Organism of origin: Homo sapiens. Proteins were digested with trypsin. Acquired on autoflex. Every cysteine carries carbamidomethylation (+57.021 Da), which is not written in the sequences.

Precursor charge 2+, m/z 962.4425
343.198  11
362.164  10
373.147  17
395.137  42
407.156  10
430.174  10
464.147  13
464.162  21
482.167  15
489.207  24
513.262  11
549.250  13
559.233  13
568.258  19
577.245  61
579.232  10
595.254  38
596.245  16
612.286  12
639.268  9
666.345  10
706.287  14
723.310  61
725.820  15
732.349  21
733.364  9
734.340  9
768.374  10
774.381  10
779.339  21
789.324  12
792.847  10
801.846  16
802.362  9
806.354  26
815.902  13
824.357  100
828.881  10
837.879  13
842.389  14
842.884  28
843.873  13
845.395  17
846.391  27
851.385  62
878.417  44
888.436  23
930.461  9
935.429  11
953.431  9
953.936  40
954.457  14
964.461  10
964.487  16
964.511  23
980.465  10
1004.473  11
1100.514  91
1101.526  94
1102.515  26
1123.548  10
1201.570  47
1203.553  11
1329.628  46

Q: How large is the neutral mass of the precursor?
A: First m/z − 1.00728, then × 2: 1922.870 Da.

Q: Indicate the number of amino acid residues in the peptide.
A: The peptide is 17 residues long.

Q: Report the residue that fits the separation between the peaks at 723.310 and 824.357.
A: The distance between the peaks is 101.047, which fits the residue mass of threonine (T), 101.048.

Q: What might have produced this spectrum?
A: SFCSLQTPDGVHCLVGF
Probability correct: 0.99

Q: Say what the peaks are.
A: 343.198 LQT internal | 395.137 b3 | 464.162 b4-H2O | 482.167 b4 | 577.245 b5-H2O | 595.254 b5 | 706.287 b6-NH3 | 723.310 b6 | 732.349 y6 | 792.847 b14-H2O++ | 801.846 b14++ | 806.354 b7-H2O | 824.357 b7 | 842.389 b15-H2O++ | 842.884 b15-NH3++ | 845.395 y15++ | 851.385 b15++ | 888.436 y8 | 953.431 p-H2O++ | 953.936 p-NH3++ | 1100.514 y10 | 1101.526 y10 M+1 | 1201.570 y11 | 1329.628 y12

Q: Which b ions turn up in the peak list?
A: b3, b4, b5, b6, b7, b14 and b15.